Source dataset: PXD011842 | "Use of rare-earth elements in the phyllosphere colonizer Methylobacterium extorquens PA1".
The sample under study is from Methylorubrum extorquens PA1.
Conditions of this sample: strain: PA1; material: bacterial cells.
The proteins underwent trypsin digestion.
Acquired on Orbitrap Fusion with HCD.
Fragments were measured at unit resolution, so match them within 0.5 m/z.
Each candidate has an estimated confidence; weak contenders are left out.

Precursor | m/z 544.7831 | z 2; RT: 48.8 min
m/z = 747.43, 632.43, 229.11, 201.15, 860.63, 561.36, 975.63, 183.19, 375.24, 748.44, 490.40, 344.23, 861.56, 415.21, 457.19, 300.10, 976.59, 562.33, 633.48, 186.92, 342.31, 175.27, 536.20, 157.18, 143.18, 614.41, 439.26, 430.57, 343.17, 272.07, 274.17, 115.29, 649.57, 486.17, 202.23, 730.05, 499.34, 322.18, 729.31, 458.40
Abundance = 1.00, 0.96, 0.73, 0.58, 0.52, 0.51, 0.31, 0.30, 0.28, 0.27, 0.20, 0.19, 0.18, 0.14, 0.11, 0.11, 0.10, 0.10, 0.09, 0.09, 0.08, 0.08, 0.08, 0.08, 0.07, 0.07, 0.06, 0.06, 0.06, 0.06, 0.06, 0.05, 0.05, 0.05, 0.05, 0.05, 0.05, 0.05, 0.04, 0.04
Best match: LDLDAADTVR 99%
Molecular formula: C45H77N13O18 | Precursor mass error: +0.6 ppm | Intensity explained: 82% | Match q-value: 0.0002 | From protein: DNA-directed RNA polymerase subunit beta (rpoB, A9W8N8) | Species: Methylorubrum extorquens | Neutral mass: 1087.552 Da
Explained peaks: {"y1-H2O": 157.18, "y1": 175.27, "a2": 201.15, "b2": 229.11, "y2": 274.17, "b3": 342.31, "y3": 375.24, "b4-H2O": 439.26, "b4": 457.19, "y4": 490.40, "p-H2O++": 536.20, "y5": 561.36, "y5 M+1": 562.33, "y6-H2O": 614.41, "y6": 632.43, "y6 M+1": 633.48, "y7-H2O": 729.31, "y7": 747.43, "y7 M+1": 748.44, "y8": 860.63, "y8 M+1": 861.56, "y9": 975.63, "y9 M+1": 976.59}